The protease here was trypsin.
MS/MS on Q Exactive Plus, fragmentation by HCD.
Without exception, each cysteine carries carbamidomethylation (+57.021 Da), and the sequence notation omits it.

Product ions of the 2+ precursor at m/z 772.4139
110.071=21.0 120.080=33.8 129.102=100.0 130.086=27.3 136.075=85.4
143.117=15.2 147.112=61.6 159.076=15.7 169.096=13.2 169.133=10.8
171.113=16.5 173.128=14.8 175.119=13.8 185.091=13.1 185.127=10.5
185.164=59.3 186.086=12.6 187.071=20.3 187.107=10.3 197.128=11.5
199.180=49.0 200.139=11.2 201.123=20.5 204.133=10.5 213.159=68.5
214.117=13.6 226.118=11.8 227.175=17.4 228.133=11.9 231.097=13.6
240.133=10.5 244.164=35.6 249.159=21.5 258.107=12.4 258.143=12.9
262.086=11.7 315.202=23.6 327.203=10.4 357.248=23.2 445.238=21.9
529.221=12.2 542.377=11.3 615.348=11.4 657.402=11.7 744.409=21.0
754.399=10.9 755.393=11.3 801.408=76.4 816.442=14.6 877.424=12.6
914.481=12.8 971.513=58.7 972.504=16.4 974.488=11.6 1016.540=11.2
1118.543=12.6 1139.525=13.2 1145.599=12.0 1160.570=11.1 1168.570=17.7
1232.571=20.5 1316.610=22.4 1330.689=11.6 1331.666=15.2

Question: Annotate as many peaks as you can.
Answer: y1 +K at 147.112, y2 +P at 244.164, y4 +SN at 445.238, y6 +AV at 615.348, y8 +GE at 801.408, y9 +I at 914.481, y10 +G at 971.513, y11 +M[Oxidation] at 1118.543, y12 +N at 1232.571, y13 +V at 1331.666, b2 +IV at 213.159, y1-H2O at 129.102, y1-NH3 at 130.086, a2 at 185.164, internal GIG at 228.133, internal AVS-H2O at 240.133, internal GEA at 258.107, internal AVS at 258.143

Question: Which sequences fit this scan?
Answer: IVVNM[Oxidation]GIGEAVSNPK (prob. 0.99)